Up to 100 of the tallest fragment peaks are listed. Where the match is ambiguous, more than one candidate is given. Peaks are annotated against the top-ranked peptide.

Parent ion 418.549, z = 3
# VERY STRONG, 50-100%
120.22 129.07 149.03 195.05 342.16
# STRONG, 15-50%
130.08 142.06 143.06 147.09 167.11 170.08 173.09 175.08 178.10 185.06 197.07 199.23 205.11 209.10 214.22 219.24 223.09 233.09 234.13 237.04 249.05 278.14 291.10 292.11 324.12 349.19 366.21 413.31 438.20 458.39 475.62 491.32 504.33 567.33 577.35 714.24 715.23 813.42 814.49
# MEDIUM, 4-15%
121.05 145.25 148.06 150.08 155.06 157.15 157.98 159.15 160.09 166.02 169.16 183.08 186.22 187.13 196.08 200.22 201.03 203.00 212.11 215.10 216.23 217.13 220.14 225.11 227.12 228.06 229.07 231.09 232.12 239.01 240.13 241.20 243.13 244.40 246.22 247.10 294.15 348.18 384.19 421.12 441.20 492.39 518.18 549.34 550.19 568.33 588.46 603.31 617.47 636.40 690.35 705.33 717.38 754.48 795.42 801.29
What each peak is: 147.09 (y1+ +K), 234.13 (y2+ +S), 291.10 (y3+ +G), 438.20 (y4+ +F), 567.33 (y5+ +E), 714.24 (y6+ +F), 813.42 (y7+ +V), 475.62 (y8++ +H), 504.33 (y9++ +G), 247.10 (b2+ +VF), 441.20 (b4+ +GH), 129.07 (y1-H2O+), 217.13 (y2-NH3+), 229.07 (b2-H2O+), 219.24 (a2+), 120.22 (immonium F), 715.23 (y6+ iso1), 814.49 (y7+ iso1)
Best match: VFGHVFEFGSK (99%)
PTMs: none | Molecular formula: C61H84N14O15 | Calculated monoisotopic mass: 1252.6241 Da | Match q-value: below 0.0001 | Protein match: DNA 3'-5' helicase (MSMEG_1255, A0QRV8) | Location: 364-374

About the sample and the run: Sample species: Mycolicibacterium smegmatis. Sample details: material: whole cells; medium: Middlebrook 7H9; time: mid-exponential phase (OD600 0.8); genotype: nagA deletion mutant. Peptides were generated by digestion with trypsin. Instrument: Orbitrap Fusion. Fragment masses are of low resolution, good to about 0.5 m/z.